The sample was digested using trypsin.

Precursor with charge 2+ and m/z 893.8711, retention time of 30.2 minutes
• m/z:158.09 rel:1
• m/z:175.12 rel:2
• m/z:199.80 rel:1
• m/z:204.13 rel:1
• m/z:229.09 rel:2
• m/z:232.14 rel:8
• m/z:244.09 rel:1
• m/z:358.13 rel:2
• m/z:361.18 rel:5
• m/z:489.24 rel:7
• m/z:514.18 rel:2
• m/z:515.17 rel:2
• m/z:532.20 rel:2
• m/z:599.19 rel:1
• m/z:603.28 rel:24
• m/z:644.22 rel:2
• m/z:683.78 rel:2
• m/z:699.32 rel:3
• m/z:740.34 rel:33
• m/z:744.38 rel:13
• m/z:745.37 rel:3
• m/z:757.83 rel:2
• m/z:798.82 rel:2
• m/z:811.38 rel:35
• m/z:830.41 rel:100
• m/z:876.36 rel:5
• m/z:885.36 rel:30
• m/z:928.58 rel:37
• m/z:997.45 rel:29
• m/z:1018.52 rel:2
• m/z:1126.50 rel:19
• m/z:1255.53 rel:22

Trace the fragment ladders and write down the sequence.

The precursor m/z of 893.8711 at charge 2+ translates to a neutral mass of 1785.728 Da.

y series, read from the C-terminus, beginning at water plus a proton (19.018):
y1 175.12: +156.10 = R
y2 232.14: +57.02 = G
y3 361.18: +129.04 = E
y4 489.24: +128.06 = Q
y5 603.28: +114.04 = N
y6 740.34: +137.06 = H
y7 811.38: +71.04 = A
y8 997.45: +186.07 = W
y9 1126.50: +129.05 = E
y10 1255.53: +129.03 = E
Final y -> MH+: 531.20 = a gap that this step does not resolve

Combined: <gap 531.20>EEWAHNQEGR. These steps give only the mass of each gap.

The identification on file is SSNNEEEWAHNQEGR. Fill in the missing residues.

531.20 = SSNNE (calculated 531.193)
Whole peptide: calculated 1785.730 Da, measured 1785.728.

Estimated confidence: high
Peaks accounted for: 158.09 [y1-NH3] | 175.12 [y1] | 229.09 [internal NN] | 232.14 [y2] | 244.09 [internal NE] | 358.13 [internal NNE] | 361.18 [y3] | 489.24 [y4] | 515.17 [b5-NH3] | 532.20 [b5] | 603.28 [y5] | 740.34 [y6] | 811.38 [y7] | 885.36 [p-NH3++] | 997.45 [y8] | 1126.50 [y9] | 1255.53 [y10]